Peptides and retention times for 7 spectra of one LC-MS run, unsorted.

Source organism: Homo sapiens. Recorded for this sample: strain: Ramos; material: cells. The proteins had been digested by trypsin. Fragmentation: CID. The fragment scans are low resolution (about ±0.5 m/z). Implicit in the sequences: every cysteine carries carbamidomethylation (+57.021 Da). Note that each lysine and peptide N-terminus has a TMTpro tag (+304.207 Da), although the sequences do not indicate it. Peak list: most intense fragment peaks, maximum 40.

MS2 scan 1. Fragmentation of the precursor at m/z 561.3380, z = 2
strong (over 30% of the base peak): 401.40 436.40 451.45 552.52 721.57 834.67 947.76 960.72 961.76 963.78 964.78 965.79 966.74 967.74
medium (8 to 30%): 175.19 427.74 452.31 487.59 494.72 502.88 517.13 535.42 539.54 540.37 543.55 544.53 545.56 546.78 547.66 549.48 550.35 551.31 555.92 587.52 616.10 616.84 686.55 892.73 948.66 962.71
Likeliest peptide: MVGELLR, probability 95%
Fragment assignments:
b4: 721.57
b5: 834.67
prec-18(2+): 552.52
y3: 401.40
b6: 947.76
b1: 436.40
y6: 686.55
b2: 535.42
y5: 587.52
y1: 175.19
b6 isotope: 948.66
RT (min): 59.4

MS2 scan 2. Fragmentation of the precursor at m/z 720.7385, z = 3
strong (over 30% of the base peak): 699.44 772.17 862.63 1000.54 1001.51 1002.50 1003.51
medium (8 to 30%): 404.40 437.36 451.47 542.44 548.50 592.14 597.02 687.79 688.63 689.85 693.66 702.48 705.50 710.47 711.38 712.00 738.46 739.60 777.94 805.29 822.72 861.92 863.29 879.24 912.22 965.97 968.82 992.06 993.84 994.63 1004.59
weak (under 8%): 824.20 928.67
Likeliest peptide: VINKEGEVMDVYR, probability 99%
Fragment assignments:
b10(2+): 862.63
y12(2+): 879.24
y3: 437.36
b7(2+): 689.85
b5(2+): 597.02
b11(2+): 912.22
y11(2+): 822.72
b12(2+): 993.84
b9(2+): 805.29
b1: 404.40
RT (min): 56.3

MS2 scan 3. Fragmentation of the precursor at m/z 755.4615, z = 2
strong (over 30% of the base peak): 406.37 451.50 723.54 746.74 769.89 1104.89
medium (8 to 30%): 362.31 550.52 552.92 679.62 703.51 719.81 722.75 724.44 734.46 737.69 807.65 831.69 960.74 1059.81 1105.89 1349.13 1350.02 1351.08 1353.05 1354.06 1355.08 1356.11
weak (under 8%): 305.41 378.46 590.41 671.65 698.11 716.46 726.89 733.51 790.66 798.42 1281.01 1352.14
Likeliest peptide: TPSLQEVK, probability 99%
Fragment assignments:
y7: 1104.89
prec-18(2+): 746.74
b1: 406.37
y1: 451.50
b7: 1059.81
b6: 960.74
y2: 550.52
y7(2+): 552.92
y4: 807.65
b4: 703.51
y3: 679.62
b5: 831.69
y7 isotope: 1105.89
b3: 590.41
y4-17: 790.66
a1: 378.46
RT (min): 39.6

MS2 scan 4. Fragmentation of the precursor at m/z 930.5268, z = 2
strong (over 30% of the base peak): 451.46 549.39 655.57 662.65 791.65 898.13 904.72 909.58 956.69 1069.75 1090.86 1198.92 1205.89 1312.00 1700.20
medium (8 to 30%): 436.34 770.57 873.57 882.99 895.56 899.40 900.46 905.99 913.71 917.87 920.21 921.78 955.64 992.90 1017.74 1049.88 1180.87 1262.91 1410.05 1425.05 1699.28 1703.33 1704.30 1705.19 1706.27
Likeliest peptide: MILELGEDGFK, probability 99%
Fragment assignments:
y3: 655.57
b8: 1205.89
b4: 791.65
b5: 904.72
y7: 1069.75
y1: 451.46
y9: 1312.00
y6: 956.69
y8: 1198.92
b3: 662.65
b7: 1090.86
b2: 549.39
y4: 770.57
y10: 1425.05
b10: 1410.05
b1: 436.34
y5: 899.40
prec-18(2+): 921.78
y8-18: 1180.87
b9: 1262.91
RT (min): 121.8

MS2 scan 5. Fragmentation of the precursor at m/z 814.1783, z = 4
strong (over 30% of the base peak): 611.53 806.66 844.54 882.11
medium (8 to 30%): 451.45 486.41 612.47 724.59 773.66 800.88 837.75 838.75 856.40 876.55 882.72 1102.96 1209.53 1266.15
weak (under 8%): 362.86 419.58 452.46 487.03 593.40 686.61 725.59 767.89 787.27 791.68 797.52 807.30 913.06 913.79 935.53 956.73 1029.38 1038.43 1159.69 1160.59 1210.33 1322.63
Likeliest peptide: FSKPPEDDDANSYENVLICK, probability 99%
Fragment assignments:
y2: 611.53
b16(2+): 1209.53
y4: 837.75
y3: 724.59
y2 isotope: 612.47
b3(2+): 486.41
y1: 451.45
b14(2+): 1102.96
b10(2+): 856.40
b13(2+): 1038.43
y3 isotope: 725.59
b15(2+): 1159.69
b11(2+): 913.06
b12(2+): 956.73
y4(2+): 419.58
b18(2+): 1322.63
b13-18(2+): 1029.38
y3(2+): 362.86
y2-18: 593.40
RT (min): 85.7

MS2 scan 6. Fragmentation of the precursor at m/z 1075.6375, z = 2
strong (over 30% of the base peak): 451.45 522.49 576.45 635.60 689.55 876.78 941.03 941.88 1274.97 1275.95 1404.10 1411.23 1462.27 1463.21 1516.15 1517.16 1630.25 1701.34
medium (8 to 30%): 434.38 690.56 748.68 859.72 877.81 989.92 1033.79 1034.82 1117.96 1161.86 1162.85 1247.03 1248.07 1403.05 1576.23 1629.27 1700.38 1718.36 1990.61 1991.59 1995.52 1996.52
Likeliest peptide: EAALSQEQIQILAK, probability 99%
Fragment assignments:
y1: 451.45
y3: 635.60
y2: 522.49
b4: 689.55
y5: 876.78
b11: 1516.15
b3: 576.45
b9: 1274.97
y10: 1462.27
b7: 1033.79
b10: 1403.05
b8: 1161.86
y4 or a5: 748.68
y5 isotope: 877.81
b12: 1629.27
b7 isotope: 1034.82
b8 isotope: 1162.85
b1: 434.38
y6: 989.92
y8: 1247.03
b4 isotope: 690.56
b13 or y13-17: 1700.38
y8 isotope: 1248.07
y7: 1117.96
RT (min): 88.2

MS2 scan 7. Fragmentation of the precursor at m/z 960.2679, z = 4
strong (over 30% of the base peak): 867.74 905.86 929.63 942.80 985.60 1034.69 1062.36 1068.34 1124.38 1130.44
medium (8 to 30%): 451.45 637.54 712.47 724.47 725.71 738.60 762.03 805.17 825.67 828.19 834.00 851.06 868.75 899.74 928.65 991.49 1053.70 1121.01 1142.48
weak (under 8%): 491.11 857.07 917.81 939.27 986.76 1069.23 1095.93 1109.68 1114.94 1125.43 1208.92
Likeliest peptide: QKDNLELPSAEHQAIESSQASVETWK, probability 99%
Fragment assignments:
b23(3+): 1034.69
b20(3+): 929.63
y4: 867.74
b19(3+): 905.86
y1: 451.45
y2: 637.54
y3: 738.60
b16(3+): 805.17
y6: 1053.70
y4 isotope: 868.75
b7(2+): 725.71
b14(3+): 724.47
b22(3+): 991.49
b15(3+): 762.03
b15(2+): 1142.48
b17(3+): 834.00
y16(3+): 712.47
b11(2+): 917.81
b3(2+): 491.11
RT (min): 71.0